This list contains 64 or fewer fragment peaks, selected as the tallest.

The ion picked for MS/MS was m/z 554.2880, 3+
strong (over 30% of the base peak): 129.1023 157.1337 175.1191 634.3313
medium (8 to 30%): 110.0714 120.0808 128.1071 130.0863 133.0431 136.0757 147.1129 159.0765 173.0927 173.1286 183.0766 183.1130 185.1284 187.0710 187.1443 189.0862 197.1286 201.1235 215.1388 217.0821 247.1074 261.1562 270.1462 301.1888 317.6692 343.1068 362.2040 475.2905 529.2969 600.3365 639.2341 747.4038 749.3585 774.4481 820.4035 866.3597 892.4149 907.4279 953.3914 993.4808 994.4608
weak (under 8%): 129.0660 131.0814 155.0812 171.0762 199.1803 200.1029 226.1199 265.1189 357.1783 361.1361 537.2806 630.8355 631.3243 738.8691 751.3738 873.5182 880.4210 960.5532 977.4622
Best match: ALTDADNSVNK(cam)LTNK [leaning]
Annotated peaks: 157.1337 a2, 129.1023 y1-H2O, 185.1284 b2, 147.1129 y1, 774.4481 y6, 362.2040 y3, 749.3585 b14-NH3(2+), 130.0863 y1-NH3, 261.1562 y2, 173.0927 y3-NH3(2+), 475.2905 y4, 960.5532 y8, 873.5182 y7, 630.8355 y11(2+), 738.8691 y13(2+), 131.0814 y2(2+)

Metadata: Origin (species): Homo sapiens. Recorded for this sample: material: integrin adhesion complexes from keratinocytes; time: 72 h culture; extract: DTBP-crosslinked integrin adhesion complex isolation, in-gel trypsin digestion. Protease for the digest: trypsin. Instrument | Q Exactive HF.